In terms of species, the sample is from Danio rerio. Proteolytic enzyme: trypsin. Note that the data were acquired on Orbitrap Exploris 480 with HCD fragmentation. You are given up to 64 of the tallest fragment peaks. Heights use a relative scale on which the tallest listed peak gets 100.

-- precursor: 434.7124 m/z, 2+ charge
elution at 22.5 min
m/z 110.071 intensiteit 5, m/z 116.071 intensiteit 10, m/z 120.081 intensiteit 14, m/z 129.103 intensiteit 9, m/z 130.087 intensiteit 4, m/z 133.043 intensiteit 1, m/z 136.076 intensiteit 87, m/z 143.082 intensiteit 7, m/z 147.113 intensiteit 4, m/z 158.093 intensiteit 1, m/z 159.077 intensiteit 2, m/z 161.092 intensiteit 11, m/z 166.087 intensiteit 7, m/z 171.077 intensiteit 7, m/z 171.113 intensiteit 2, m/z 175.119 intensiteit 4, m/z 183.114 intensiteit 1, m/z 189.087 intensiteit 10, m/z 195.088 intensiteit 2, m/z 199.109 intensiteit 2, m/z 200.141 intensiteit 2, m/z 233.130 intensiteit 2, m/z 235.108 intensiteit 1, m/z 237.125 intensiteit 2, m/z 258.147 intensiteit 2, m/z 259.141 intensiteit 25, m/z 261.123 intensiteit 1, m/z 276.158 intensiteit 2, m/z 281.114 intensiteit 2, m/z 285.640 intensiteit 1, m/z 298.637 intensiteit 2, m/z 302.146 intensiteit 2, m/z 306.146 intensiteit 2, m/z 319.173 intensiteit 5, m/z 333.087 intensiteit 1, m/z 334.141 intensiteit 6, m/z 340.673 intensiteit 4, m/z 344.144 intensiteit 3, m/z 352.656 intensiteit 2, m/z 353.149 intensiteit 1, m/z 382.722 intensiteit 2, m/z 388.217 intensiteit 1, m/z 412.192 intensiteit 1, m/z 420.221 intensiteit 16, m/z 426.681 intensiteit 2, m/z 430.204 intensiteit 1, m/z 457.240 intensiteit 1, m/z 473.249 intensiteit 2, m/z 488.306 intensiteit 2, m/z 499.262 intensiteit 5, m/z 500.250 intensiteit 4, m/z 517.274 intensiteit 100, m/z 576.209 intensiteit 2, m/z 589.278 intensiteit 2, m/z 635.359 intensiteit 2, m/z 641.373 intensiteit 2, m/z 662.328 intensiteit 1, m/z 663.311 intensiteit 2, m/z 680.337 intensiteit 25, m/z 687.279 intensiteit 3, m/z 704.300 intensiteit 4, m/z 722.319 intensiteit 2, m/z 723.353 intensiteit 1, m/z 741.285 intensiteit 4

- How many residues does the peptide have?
  Length: 8 residues.

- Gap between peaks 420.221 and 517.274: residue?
  The spacing comes out at 97.053. That corresponds to proline (P), residue mass 97.053.

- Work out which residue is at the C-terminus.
  Arginine (R)

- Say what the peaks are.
  175.12 (y1), 319.17 (y3), 420.22 (y4), 517.27 (y5), 259.14 (y5++), 680.34 (y6), 340.67 (y6++), 189.09 (b2), 158.09 (y1-NH3), 302.15 (y3-NH3), 499.26 (y5-H2O), 500.25 (y5-NH3), 662.33 (y6-H2O), 663.31 (y6-NH3), 171.08 (b2-H2O), 334.14 (b3-H2O), 161.09 (a2), 171.11 (int(PT-CO)), 199.11 (int(PT)), 233.13 (int(YP-CO)), 261.12 (int(YP)), 136.08 (Imm-Y)

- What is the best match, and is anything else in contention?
  STYPTSGR
Posterior probability: 98%

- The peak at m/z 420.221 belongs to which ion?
  m/z 420.221 corresponds to y4, i.e. the last 4 residues (TSGR), charge 1+.

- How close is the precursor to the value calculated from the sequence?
  Calculated m/z 434.7116 implies an error of +1.8 ppm.